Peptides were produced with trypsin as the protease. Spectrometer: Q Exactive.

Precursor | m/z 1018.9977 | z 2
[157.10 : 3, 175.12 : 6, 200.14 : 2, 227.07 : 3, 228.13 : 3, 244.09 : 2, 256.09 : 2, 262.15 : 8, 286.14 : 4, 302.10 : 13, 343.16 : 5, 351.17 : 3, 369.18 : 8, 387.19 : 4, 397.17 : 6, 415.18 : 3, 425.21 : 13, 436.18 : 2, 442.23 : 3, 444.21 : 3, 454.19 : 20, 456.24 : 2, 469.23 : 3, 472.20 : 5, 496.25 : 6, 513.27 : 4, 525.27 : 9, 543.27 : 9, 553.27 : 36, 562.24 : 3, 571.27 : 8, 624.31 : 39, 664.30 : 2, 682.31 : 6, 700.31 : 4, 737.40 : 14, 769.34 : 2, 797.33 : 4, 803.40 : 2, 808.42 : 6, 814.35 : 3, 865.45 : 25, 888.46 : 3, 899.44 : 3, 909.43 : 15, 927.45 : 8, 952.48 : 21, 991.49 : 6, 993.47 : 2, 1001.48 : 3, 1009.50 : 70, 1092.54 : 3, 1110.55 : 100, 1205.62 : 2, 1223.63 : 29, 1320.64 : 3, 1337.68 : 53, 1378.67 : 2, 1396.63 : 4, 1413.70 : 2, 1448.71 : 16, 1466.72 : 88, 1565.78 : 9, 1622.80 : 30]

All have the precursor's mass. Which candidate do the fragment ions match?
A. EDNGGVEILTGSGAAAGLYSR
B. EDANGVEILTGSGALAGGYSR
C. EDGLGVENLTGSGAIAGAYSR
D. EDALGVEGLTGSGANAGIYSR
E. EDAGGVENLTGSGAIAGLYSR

C.

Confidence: confident
Fragment annotation: y12 (1110.55), y15 (1466.72), y11 (1009.50), y14 (1337.68), y6 (624.31), y5 (553.27), y17 (1622.80), y13 (1223.63), y9 (865.45), y10 (952.48), b5-H2O (454.19), y15-H2O (1448.71), b9-H2O (909.43), y7 (737.40), y3 (425.21), b3 (302.10), y16 (1565.78), a6 (543.27), b9 (927.45), y2 (262.15), b6 (571.27), b4-H2O (397.17), y8 (808.42), y1 (175.12), y4 (496.25), b7-H2O (682.31), y11-H2O (991.49), b5 (472.20), int(VEN) (343.16), b7 (700.31), a4 (387.19), int(DGL) (286.14), b8-NH3 (797.33), y14-NH3 (1320.64), b8 (814.35), y19-NH3++ (888.46), b2-H2O (227.07), int(NL) (228.13), y12-H2O (1092.54), int(GV) (157.10), a5 (444.21), b4 (415.18), y17-NH3++ (803.40), b15 (1413.70), int(EN) (244.09), y13-H2O (1205.62), int(VENL) (456.24), int(NL-CO) (200.14)